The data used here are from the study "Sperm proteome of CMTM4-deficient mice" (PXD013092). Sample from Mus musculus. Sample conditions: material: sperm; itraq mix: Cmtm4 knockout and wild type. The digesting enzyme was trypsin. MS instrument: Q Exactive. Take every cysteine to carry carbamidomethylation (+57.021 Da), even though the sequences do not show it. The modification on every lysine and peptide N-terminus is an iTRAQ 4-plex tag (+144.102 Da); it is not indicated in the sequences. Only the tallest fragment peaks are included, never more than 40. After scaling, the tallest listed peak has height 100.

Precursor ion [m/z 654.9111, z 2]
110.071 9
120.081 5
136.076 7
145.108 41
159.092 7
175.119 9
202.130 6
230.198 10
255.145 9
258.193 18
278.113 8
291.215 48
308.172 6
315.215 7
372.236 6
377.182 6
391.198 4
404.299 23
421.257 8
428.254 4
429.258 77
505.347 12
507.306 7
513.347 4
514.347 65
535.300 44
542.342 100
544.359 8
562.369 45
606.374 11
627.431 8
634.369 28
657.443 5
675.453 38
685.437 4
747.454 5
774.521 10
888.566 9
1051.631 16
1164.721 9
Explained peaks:
| m/z | ion |
|---|---|
| 291.215 | y1 |
| 404.299 | y2 |
| 505.347 | y3 |
| 562.369 | y4 |
| 675.453 | y5 |
| 774.521 | y6 |
| 888.566 | y7 |
| 1051.631 | y8 |
| 258.193 | b1 |
| 421.257 | b2 |
| 535.300 | b3 |
| 634.369 | b4 |
| 747.454 | b5 |
| 544.359 | y4-18 |
| 657.443 | y5-18 |
| 230.198 | a1 |
| 507.306 | a3 |
| 606.374 | a4 |
| 278.113 | int. YN |
| 377.182 | int. YNV |
| 136.076 | Imm-Y |
| 145.108 | whole tag |
ID: IYNVIGTLK
Reliability: 99%
Lower-ranked matches: none
Modifications: only the fixed ones
Elemental formula: C56[13C]6H105N13[15N]2O15
Share of listed intensity explained: 54%
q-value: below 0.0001
Protein: Glutamate carboxypeptidase 2 (Folh1, O35409)
Location: 357-365
Stretches of unproven order: none